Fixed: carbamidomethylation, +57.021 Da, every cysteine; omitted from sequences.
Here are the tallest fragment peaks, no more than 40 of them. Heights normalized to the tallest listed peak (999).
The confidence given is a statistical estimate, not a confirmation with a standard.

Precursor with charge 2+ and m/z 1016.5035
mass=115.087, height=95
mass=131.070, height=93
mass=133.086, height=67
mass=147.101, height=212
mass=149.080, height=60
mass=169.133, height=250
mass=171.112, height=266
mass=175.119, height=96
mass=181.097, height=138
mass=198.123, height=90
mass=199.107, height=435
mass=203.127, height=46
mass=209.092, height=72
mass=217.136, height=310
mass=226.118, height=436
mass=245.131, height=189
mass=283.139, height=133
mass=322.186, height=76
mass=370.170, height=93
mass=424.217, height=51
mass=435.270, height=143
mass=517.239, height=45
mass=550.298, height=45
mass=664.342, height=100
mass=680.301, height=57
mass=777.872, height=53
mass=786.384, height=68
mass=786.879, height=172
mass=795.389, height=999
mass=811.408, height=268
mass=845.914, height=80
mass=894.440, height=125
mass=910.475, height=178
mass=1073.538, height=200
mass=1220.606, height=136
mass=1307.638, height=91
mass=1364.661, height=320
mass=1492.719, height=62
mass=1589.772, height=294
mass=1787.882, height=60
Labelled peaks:
175.119: y(1)
322.186: y(2)
435.270: y(3)
550.298: y(4)
664.342: y(5)
811.408: y(6)
910.475: y(7)
1073.538: y(8)
1220.606: y(9)
1307.638: y(10)
1364.661: y(11)
1492.719: y(12)
1589.772: y(13)
795.389: y(13)++
845.914: y(14)++
1787.882: y(15)
894.440: y(15)++
245.131: b(2)
786.384: y(13)-H2O++
786.879: y(13)-NH3++
217.136: a(2)
171.112: int(PT-CO)
181.097: int(PT-H2O)
198.123: int(PQ-CO)
199.107: int(PT)
226.118: int(PQ)
283.139: int(PQG)
370.170: int(PQGS)
424.217: int(PTPQ)
517.239: int(PQGSF)
680.301: int(PQGSFY)
Ranked matches:
1) LMPTPQGSFYVFNDIFR (99%)
Mods: none
Error: +0.0 ppm
Matched intensity: 86%
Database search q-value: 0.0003
Precursor neutral mass: 2030.992 Da
Termini: one end was not made by the enzyme
Residues the ladder does not order: L1-M2

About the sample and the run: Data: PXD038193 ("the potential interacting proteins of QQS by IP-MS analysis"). The sample was prepared from Arabidopsis thaliana. Recorded for this sample: material: anthers; time: flower stage 12-15; genotype: wild type; extract: anti-FLAG immunoprecipitation. The proteins had been digested by trypsin. Instrument = LTQ; fragmentation = HCD.